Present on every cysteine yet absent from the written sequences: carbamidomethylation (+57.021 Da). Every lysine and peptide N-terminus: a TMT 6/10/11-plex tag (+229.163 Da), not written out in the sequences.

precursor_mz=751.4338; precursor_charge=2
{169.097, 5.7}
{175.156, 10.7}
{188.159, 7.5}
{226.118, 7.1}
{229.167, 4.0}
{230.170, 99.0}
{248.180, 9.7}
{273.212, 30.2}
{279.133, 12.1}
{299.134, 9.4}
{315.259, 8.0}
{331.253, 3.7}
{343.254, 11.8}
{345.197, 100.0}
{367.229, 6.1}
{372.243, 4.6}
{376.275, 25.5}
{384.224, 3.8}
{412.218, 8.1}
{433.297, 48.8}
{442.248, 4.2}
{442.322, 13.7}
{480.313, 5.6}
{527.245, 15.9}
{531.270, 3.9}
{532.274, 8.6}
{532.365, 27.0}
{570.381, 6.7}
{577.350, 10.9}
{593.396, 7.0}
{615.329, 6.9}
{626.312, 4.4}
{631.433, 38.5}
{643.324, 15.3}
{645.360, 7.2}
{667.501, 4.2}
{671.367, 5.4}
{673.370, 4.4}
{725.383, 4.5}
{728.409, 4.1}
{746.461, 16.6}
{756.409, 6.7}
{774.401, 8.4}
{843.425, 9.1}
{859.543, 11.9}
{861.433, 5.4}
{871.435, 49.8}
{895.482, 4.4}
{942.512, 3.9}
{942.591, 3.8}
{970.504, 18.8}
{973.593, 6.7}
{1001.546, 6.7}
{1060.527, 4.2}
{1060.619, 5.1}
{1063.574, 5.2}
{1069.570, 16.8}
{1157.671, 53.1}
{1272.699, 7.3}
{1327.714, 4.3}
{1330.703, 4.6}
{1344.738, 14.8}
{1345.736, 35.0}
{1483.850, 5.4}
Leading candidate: DPSNLDVVGK - confident, 99%
Monoisotopic mass: 1500.8554 Da; Intensity explained: 65%; Bond coverage: 9 of 9; Species: Mus musculus
Assignments:
intact tag 230.170
internal-PSN 299.134
b1 345.197
y1 376.275
internal-PSNL 412.218
y2 433.297
b2 442.248
internal-PSNLD 527.245
y3 532.365
a4 615.329
internal-PSNLDV 626.312
y4 631.433
b4 643.324
a5 728.409
y5 746.461
b5 756.409
y6 859.543
b6 871.435
a7 942.512
b7 970.504
y7 973.593
y8 1060.619
b8 1069.570
y9 1157.671

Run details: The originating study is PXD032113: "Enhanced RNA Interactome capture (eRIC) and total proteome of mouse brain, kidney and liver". The sample originates from Mus musculus. Organ cryosections UV-crosslinked (254 nm) or not, lysed, poly(A) RNPs captured on LNA2.T beads and RNase-eluted; SP3 digestion, TMT10plex labelling, high-pH fractionation; nano-LC C18 on Orbitrap Fusion Lumos, positive DDA. Sample details: strain: C57BL/6J; genotype: wild type. Proteins were subjected to digestion with trypsin. Instrument | Orbitrap Fusion Lumos.